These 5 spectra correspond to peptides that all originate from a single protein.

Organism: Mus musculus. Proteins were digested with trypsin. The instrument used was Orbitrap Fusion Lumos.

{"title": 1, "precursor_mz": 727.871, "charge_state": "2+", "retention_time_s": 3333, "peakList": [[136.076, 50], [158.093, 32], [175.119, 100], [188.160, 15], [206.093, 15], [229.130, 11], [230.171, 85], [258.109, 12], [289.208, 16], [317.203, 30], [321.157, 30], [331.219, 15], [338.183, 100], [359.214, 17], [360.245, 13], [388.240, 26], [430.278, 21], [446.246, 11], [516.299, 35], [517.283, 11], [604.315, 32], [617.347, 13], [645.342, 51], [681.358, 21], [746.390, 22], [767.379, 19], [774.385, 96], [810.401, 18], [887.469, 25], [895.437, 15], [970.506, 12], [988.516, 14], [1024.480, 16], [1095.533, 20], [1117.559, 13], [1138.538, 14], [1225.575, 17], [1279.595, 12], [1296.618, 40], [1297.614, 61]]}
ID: [TMT6plex]-SAQEEITEYR, 0.99
Annotation: y1 +R 175.12 | y2 +Y 338.18 | y5 +ITE 681.36 | y6 +E 810.40 | y9 +AQE 1138.54 | b1 +[TMT6plex]-S 317.20 | b2 +A 388.24 | b3 +Q 516.30 | b4 +E 645.34 | b5 +E 774.39 | b6 +I 887.47 | b7 +T 988.52 | b8 +E 1117.56 | y1-NH3 158.09 | y2-NH3 321.16 | b7-H2O 970.51 | a1 289.21 | a2 360.25 | a4 617.35 | a5 746.39 | internal QE 258.11 | Imm-Y 136.08 | cleaved tag 230.17
Likely also present: [TMT6plex]-ESASYQEALAR, charge 2, m/z 727.38; its peaks: y4 430.28 | b2 446.25 | b3 517.28 | b4 604.32 | b5 767.38 | b6 895.44 | b7 1024.48

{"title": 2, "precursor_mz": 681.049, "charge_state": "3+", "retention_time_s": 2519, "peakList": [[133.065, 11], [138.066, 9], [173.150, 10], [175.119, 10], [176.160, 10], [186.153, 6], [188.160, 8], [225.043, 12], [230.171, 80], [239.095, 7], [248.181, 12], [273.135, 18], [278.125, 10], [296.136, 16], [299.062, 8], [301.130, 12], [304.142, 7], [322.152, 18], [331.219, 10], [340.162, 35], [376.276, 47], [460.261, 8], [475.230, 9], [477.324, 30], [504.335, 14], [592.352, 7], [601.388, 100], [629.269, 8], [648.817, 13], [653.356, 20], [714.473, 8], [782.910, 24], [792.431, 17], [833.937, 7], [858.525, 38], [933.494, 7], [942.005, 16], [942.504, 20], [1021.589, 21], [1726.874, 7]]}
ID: [TMT6plex]-TETTK[TMT6plex]TEAEDTK[TMT6plex], 0.99
Annotation: y1 +K[TMT6plex] 376.28 | y2 +T 477.32 | y3 +D 592.35 | y5 +AE 792.43 | b1 +[TMT6plex]-T 331.22 | b2 +E 460.26 | b10^2 782.91 | cleaved tag 230.17

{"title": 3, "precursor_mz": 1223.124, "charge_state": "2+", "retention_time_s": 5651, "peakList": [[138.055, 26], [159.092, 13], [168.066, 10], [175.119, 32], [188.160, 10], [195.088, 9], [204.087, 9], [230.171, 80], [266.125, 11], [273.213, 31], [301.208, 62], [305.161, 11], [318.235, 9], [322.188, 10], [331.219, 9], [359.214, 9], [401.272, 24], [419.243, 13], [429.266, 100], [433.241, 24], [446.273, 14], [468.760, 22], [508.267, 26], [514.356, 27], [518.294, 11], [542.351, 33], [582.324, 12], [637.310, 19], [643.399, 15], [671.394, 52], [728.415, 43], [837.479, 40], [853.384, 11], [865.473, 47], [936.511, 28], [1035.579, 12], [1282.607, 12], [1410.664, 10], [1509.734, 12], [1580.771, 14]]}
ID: [TMT6plex]-AQLEGHAVQSTLQSEEWFR, 0.99
Annotation: y1 +R 175.12 | y2 +F 322.19 | y3 +W 508.27 | y4 +E 637.31 | y6 +SE 853.38 | y10 1282.61 | y11 +Q 1410.66 | y12 +V 1509.73 | y13 +A 1580.77 | b1 +[TMT6plex]-A 301.21 | b2 +Q 429.27 | b3 +L 542.35 | b4 +E 671.39 | b5 +G 728.42 | b6 +H 865.47 | b7 +A 936.51 | b8 +V 1035.58 | b9^2 +Q 582.32 | y2-NH3 305.16 | a1 273.21 | a2 401.27 | a3 514.36 | a4 643.40 | a6 837.48 | internal GH 195.09 | internal GHA 266.13 | Imm-W 159.09 | cleaved tag 230.17

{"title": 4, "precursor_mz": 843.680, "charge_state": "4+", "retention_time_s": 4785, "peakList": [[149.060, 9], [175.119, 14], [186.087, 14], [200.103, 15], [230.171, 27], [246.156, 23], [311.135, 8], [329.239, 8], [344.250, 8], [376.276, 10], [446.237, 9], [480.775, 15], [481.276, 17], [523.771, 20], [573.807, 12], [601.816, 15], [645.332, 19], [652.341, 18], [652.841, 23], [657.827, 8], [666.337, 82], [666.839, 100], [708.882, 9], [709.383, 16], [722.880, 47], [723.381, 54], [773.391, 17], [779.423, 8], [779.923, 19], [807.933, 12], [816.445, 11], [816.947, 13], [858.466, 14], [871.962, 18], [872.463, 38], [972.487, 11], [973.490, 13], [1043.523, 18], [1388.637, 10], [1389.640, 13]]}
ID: [TMT6plex]-RHHQEEVGELLGQIQGC[Carbamidomethyl]GAAQAQAQAEAR, 0.99
Annotation: y1 +R 175.12 | y2 +A 246.16 | y4 +AE 446.24 | y6 +AQ 645.33 | y7 +Q 773.39 | y9 +QA 972.49 | y10 +A 1043.52 | y14 1388.64 | b6^2 523.77 | b8^2 +VG 601.82 | b9^2 +E 666.34 | b10^2 +L 722.88 | b11^2 +L 779.42 | b12^2 +G 807.93 | b13^2 +Q 871.96 | b9-NH3^2 657.83 | internal GQ 186.09 | internal AQ 200.10 | cleaved tag 230.17 | b9^2 13C 666.84 | b10^2 13C 723.38 | b13^2 13C 872.46 | y9 13C 973.49 | y14 13C 1389.64

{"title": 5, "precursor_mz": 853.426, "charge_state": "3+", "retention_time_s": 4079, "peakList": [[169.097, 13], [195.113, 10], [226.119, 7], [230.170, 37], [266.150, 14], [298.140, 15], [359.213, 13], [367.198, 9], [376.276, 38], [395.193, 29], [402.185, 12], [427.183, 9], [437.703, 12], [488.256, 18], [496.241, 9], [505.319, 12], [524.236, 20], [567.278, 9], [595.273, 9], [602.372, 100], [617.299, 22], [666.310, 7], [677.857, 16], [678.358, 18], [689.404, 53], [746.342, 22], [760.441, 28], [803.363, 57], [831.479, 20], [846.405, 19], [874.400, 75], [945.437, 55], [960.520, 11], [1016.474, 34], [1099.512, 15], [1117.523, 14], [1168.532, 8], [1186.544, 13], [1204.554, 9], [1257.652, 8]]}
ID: [TMT6plex]-EEEEGAAATSPPAEEAASPEK[TMT6plex], 0.99
Annotation: y1 +K[TMT6plex] 376.28 | y2 +E 505.32 | y3 +P 602.37 | y4 +S 689.40 | y5 +A 760.44 | y6 +A 831.48 | y7 +E 960.52 | y10 +PAE 1257.65 | y11^2 +P 677.86 | b1 +[TMT6plex]-E 359.21 | b2 +E 488.26 | b3 +E 617.30 | b4 +E 746.34 | b5 +G 803.36 | b6 +A 874.40 | b7 +A 945.44 | b8 +A 1016.47 | b9 +T 1117.52 | b10 +S 1204.55 | b9-H2O 1099.51 | b10-H2O 1186.54 | a6 846.41 | internal PA 169.10 | internal PP 195.11 | internal PPA 266.15 | internal PAE 298.14 | internal PPAE 395.19 | internal PAEE 427.18 | internal PPAEE 524.24 | internal PPAEEA 595.27 | cleaved tag 230.17 | y11^2 13C 678.36

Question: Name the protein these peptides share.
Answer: Neurofilament heavy polypeptide (Nefh, P19246).

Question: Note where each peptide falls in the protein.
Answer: RHHQEEVGELLGQIQGCGAAQAQAQAEAR (230-258), AQLEGHAVQSTLQSEEWFR (274-292), SAQEEITEYR (311-320), EEEEGAAATSPPAEEAASPEK (491-511), TETTKTEAEDTK (985-996).

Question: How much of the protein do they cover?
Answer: The peptides cover 91 of the 1090 residues, i.e. 8%.